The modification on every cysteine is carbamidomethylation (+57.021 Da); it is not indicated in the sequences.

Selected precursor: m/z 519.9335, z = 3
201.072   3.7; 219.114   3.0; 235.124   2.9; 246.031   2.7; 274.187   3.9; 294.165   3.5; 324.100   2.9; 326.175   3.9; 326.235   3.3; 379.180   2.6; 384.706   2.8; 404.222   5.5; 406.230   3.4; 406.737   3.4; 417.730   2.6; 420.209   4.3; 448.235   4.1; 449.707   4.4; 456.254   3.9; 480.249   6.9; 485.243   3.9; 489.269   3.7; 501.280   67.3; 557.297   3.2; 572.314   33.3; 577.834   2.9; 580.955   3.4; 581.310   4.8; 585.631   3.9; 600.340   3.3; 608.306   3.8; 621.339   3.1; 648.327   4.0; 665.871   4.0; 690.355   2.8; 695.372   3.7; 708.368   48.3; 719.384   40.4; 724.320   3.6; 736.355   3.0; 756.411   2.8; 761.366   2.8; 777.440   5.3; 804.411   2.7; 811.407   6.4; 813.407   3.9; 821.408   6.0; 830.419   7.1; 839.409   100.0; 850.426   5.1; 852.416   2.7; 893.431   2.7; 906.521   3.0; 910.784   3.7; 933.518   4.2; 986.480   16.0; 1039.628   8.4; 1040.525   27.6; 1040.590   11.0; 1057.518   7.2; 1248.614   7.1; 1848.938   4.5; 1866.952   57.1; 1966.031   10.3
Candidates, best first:
1) HIK[hydroxyisobutyryl]DAGMFAPTQR (very likely, 90%)
Chemical formula: C68H108N20O20S
Calculated mass: 1556.7769 Da
Precursor mass error: +1.1 ppm
Matched intensity: 55%
Bond coverage: 6 of 12
Organism: Mus musculus
Measured neutral mass: 1556.779 Da
Residues whose order the peaks leave open: H1-A5, T11-R13
Fragment annotation: internal FA = 219.11; b5++ = 326.18; y3 = 404.22; b7++ = 420.21; y4 = 501.28; y5 = 572.31; b6-H2O = 690.36; b6 = 708.37; y6 = 719.38; b7-H2O = 821.41; b7 = 839.41; y7 = 850.43; b8 = 986.48; b9 = 1057.52

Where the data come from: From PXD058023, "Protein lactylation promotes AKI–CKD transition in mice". Sample organism: Mus musculus. Enzyme: trypsin. For these measurements the instrument was timsTOF Pro. The software merged each recognised isotope cluster into one peak at charge 1.